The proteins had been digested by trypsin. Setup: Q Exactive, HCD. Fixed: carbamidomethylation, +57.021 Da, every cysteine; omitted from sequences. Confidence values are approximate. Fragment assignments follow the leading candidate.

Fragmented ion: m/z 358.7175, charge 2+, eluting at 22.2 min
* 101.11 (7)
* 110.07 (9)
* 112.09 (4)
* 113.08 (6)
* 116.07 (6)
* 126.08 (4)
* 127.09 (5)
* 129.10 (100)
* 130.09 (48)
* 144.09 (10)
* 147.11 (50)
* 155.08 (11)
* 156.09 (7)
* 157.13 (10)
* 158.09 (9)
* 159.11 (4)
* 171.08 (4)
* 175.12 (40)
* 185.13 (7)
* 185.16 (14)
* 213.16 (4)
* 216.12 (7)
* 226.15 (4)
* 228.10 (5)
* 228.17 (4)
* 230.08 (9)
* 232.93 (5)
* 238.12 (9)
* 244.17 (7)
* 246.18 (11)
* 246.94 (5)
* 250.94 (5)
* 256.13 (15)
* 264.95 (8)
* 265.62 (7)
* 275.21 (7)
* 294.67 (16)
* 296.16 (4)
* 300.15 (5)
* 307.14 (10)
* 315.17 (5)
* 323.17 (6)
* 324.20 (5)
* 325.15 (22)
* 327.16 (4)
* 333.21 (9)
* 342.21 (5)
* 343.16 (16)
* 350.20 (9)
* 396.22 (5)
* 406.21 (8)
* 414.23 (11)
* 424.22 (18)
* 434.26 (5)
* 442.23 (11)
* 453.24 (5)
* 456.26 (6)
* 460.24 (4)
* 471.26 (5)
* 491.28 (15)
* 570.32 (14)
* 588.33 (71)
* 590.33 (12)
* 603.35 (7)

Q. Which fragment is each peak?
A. [(129.10, "y1-H2O"), (588.33, "y6"), (147.11, "y1"), (130.09, "y1-NH3"), (294.67, "y6(2+)"), (343.16, "internal PGTS"), (256.13, "internal PGT"), (491.28, "y5"), (570.32, "b6"), (246.18, "y2"), (442.23, "internal PGTSV"), (350.20, "p-NH3(2+)"), (238.12, "internal PGT-H2O"), (333.21, "y3"), (101.11, "a1"), (434.26, "y4"), (453.24, "b5-H2O"), (471.26, "b5"), (226.15, "b2"), (228.17, "y2-H2O")]

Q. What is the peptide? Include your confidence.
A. KPGTSVK
How sure: 99%

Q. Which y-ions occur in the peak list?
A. y1, y2, y3, y4, y5 and y6.

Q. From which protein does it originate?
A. Immunoglobulin heavy variable 1-58 (IGHV1-58, A0A0C4DH39, Homo sapiens), residues 32 to 38.

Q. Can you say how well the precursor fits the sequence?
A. The theoretical value, m/z 358.7187, yields a relative error of -3.3 ppm.